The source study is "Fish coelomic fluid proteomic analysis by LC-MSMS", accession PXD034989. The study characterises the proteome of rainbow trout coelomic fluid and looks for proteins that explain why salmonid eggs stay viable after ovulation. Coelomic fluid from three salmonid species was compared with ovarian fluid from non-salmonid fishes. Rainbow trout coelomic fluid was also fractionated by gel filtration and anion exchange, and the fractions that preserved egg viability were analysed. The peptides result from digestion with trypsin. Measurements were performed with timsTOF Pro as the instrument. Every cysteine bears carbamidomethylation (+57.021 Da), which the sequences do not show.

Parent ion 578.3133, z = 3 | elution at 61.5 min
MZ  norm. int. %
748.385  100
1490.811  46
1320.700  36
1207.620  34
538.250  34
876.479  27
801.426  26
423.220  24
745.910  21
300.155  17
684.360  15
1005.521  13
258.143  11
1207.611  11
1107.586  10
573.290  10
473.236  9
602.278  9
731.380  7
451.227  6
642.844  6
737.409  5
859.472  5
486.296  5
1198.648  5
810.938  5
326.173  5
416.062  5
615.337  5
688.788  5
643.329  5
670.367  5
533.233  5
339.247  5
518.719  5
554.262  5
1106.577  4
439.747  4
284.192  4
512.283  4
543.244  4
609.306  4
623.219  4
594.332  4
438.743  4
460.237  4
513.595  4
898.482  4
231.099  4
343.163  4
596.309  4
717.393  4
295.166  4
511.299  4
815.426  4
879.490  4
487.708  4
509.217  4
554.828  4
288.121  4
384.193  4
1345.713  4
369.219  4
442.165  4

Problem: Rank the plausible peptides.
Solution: LEGIITTEKPLDFEK
How sure: confident, 99%

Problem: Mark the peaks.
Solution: internal TE 231.10, y2-H2O 258.14, b3 300.16, y5 2+ 326.17, y3 423.22, y7 2+ 438.74, internal TTEK 460.24, internal PLDF 473.24, y4 538.25, internal PLDFE 602.28, y12 2+ 717.39, y13 2+ 745.91, y6 748.39, y14-H2O 2+ 801.43, y7 876.48, y8 1005.52, y9 1106.58, y10 1207.62, y11 1320.70, y13 1490.81